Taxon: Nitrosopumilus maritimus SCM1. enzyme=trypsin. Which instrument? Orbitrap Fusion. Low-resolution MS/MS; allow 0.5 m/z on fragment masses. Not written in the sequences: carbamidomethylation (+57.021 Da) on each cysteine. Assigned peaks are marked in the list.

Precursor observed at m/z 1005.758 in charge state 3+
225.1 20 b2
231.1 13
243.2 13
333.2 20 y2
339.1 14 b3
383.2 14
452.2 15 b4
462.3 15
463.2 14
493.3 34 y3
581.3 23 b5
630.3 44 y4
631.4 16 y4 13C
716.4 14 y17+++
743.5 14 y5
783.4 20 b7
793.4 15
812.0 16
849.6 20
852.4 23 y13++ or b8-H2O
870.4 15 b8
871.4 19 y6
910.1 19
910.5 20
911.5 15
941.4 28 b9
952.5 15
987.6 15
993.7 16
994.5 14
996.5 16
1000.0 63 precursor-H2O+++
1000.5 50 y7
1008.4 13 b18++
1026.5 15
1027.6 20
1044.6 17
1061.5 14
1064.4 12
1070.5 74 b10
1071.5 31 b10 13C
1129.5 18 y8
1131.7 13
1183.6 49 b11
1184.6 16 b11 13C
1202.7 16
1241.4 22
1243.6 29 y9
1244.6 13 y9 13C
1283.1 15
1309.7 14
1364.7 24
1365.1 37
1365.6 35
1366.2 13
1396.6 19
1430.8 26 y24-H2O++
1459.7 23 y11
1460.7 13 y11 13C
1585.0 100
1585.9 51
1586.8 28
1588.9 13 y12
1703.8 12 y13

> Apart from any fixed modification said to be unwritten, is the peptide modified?
Nope.

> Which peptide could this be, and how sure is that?
HSNLESDSAEIEDESENEEQIHCWK, 99%

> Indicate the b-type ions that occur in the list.
b2, b3, b4, b5, b7, b8, b9, b10, b11 and b18.

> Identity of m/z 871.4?
m/z: 871.4 | Ion: y6 | Description: the last 6 residues (QIHCWK), charge 1+

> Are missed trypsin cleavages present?
None.